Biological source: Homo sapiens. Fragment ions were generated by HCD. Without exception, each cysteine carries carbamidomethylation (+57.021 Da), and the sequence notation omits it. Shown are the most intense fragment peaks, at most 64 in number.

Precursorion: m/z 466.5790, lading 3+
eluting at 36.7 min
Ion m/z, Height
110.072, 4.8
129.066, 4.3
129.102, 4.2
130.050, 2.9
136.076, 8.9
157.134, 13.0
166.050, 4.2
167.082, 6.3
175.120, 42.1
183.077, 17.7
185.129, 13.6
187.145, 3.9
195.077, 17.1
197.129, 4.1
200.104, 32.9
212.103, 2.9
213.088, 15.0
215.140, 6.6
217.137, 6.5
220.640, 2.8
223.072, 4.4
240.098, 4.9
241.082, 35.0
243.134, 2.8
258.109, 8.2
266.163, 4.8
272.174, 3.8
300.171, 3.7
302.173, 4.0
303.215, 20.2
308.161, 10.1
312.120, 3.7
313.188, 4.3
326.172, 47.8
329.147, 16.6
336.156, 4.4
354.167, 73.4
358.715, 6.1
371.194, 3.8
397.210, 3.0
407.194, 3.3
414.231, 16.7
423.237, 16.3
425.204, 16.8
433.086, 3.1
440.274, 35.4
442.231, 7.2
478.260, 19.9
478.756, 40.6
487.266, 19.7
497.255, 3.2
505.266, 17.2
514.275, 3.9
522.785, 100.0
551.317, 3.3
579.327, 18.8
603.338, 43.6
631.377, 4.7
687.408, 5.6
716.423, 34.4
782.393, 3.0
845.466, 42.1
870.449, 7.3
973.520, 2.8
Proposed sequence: [Gln->pyro-Glu]-QEIAQELYHKR
Conf.: 0.99
Mods: cyclisation to pyroglutamate on the N-terminus
Molecular formula: C62H96N18O19
Calculated mass: 1396.7099 Da
Explained intensity: 85%
Cleavages seen: 9 of 10
From protein: Immunoglobulin superfamily member 6 (IGSF6, O95976)
Residues: 204-214
Observed mass: 1396.715 Da
Assignments: {"immonium H": 110.072, "immonium Y": 136.076, "internal IA-CO": 157.134, "y1": 175.120, "internal IA": 185.129, "internal AQ": 200.104, "a2": 213.088, "internal EI-CO": 215.140, "y3++": 220.640, "b2-H2O": 223.072, "internal QE-H2O": 240.098, "b2": 241.082, "internal EI": 243.134, "internal QE": 258.109, "internal HK": 266.163, "y4++": 302.173, "y2": 303.215, "internal IAQ": 313.188, "a3": 326.172, "internal AQE": 329.147, "b3-H2O": 336.156, "b3": 354.167, "y5++": 358.715, "internal QEL": 371.194, "a4": 397.210, "b4-H2O": 407.194, "y6-H2O++": 414.231, "y6++": 423.237, "b4": 425.204, "y3": 440.274, "internal EIAQ": 442.231, "y7-H2O++": 478.260, "y7-NH3++": 478.756, "y7++": 487.266, "y8-NH3++": 514.275, "y8++": 522.785, "y9++": 579.327, "y4": 603.338, "y5": 716.423, "y6": 845.466, "y7": 973.520}